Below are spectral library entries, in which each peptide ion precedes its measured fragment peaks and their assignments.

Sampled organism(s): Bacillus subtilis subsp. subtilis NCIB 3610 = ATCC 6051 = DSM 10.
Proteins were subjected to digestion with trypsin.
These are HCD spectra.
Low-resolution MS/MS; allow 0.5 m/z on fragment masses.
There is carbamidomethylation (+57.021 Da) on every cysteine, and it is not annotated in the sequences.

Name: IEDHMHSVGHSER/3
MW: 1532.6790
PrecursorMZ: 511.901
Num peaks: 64
215.1 391 a2
221.1 112
225.1 93 b2-H2O
243.2 220 b2
253.1 221
264.7 213 y4++
269.1 150
273.1 104
275.6 91
285.1 92
293.4 292
318.1 129
362.3 116
364.1 107
368.3 122
382.3 420 b6++
384.3 193
386.5 202 y7++
391.2 277 y3
392.9 201 y10+++
410.3 148
416.8 146 b7-H2O++
419.3 573
425.7 330 b7++
431.3 359 y11+++
445.8 154
454.9 419 y8++
461.3 160
462.3 101
467.1 113
468.4 265
474.4 274
479.7 599
494.2 324
495.2 168
500.1 125
503.4 489
506.1 407 precursor-H2O+++
518.2 176
520.5 260 y9++
528.1 164 y4
558.4 99
580.0 91
585.2 731 y5
586.2 189 y5 isotope
588.9 527 y10++
605.3 484
626.4 99 b5
637.5 240
646.4 823 y11++
684.2 229 y6
692.9 138
702.0 583
706.3 871
711.0 999 y12++
737.2 143
738.2 222
771.3 396 y7
772.3 120 y7 isotope
821.5 180
837.3 382
908.3 347 y8
909.4 135 y8 isotope
1039.4 130 y9
Reliability: secure

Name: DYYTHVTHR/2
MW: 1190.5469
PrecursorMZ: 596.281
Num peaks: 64
209.2 41
233.1 47
237.2 113
239.1 123
251.1 999 a2
252.1 115
265.1 72
279.1 507 b2
280.1 50
295.2 41 y2-NH3
299.1 56
312.2 209 y2
313.1 36
316.4 46
325.3 509 y5++
327.2 36
338.2 61
353.2 34
358.3 33
366.4 63
367.2 33
369.4 38
375.8 462 y6++
396.2 59 y3-NH3
397.2 49
402.1 73
412.5 38
413.2 555 y3
414.2 81
442.3 149 b3
448.4 124 y7-H2O++
457.3 626 y7++
494.3 33 y4-H2O
495.3 35
512.2 671 y4
513.2 92 y4 isotope
525.1 54 b4-H2O
530.0 104 y8-H2O++
534.6 43
538.9 373 y8++
543.1 66 b4
543.9 68
565.3 56
578.5 97
587.5 389 precursor-H2O++
632.2 50 y5-NH3
634.2 45
649.2 798 y5
650.2 141 y5 isotope
652.3 105 a5
662.2 81 b5-H2O
680.1 121 b5
706.2 34
732.2 35
733.2 51 y6-NH3
750.3 751 y6
751.4 205 y6 isotope
779.2 109 b6
862.2 31 b7-H2O
880.2 43 b7
896.2 35
913.4 396 y7
914.4 124 y7 isotope
1017.4 31 b8
Reliability: secure

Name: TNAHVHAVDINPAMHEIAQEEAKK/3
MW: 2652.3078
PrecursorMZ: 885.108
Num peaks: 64
200.4 144
209.1 323
216.1 166 b2
237.0 180
267.1 153
275.1 229 y2
290.2 116
308.2 240
346.2 216 y3
379.3 130
396.2 351
397.2 149
423.3 268
424.2 839 b4
425.1 244 b4 isotope
473.5 740 b9++
475.1 127 y4
495.2 252
516.1 170
523.2 587 b5 or y9++
524.3 225
530.1 234
566.1 117
572.9 125
587.2 999 b11++ or y5-NH3
591.8 216 y10++
592.7 243
632.2 122
635.7 394
657.1 130
660.2 257 b6
661.4 227
671.1 222
731.2 293 b7
732.4 312 y6
741.9 545
790.5 151
803.4 203 y7
804.5 217
805.5 150
830.4 135 b8
855.5 180
869.9 194 b16++
870.7 213
876.8 127
879.8 262
916.4 255 y8
917.7 323
945.4 262 b9
946.5 236
962.7 173
998.2 156
1045.5 214 y9
1046.5 183
1058.5 160 b10
1066.9 538
1116.3 138
1155.3 130
1172.5 303 b11
1173.6 340
1174.5 135
1182.5 239 y10
1183.7 261
1184.8 154
Reliability: secure